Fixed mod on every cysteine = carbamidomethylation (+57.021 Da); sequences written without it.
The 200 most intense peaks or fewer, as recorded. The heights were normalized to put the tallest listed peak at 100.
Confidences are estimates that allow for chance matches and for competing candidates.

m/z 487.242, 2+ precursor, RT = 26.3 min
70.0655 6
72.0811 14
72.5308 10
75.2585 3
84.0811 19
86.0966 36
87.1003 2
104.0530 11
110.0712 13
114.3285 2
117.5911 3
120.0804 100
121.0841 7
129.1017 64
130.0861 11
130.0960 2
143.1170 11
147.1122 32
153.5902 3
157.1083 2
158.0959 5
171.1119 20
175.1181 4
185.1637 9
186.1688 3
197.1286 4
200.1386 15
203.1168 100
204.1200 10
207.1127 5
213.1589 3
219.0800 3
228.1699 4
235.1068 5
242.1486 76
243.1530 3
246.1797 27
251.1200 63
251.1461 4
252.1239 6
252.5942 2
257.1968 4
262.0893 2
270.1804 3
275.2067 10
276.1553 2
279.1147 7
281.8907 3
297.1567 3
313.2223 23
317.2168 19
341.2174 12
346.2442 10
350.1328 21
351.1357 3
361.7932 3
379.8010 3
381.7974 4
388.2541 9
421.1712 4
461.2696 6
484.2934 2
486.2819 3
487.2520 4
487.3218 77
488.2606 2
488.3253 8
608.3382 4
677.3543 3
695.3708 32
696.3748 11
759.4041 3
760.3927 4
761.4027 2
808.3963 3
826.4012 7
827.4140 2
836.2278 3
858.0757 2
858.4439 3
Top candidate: FMSFDAKK
Chance of being right: 99%
Matched intensity: 41% | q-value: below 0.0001 | Protein: DNA-directed RNA polymerase subunit beta' (rpoC, A0A0K2G9J9) | Protein positions: 942-949 | Species: Nitrospira moscoviensis | Measured neutral mass: 972.469 Da | Order not fixed by the main ion series: F1-M2
Annotation: Imm-F 120.08, y1-H2O 129.10, a2 251.12, y1 147.11, y6 695.37, internal SFD 350.13, Imm-K-NH3 84.08, y1-NH3 130.09, y6 M+1 696.37, Imm-M 104.05, y2 275.21, y3 346.24, Imm-F M+1 121.08, b2 279.11, a2 M+1 252.12, y4 461.27, internal SFDA 421.17, y5 608.34, y2-H2O 257.20, internal SFD M+1 351.14, y6-H2O 677.35, y7-H2O 808.40

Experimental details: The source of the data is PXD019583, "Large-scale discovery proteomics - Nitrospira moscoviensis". Species of origin: Nitrospira moscoviensis. Conditions of this sample: run type: fraction series; strain: M-1; genome: NZ_CP011801.1; material: cells; medium: NOB mineral salts medium with nitrite; setting: membrane bioreactor, steady state; extract: soluble protein fraction, high pH reversed-phase fractionated; fraction: high pH fraction 6. Digestion was done with trypsin. Measured on Q Exactive.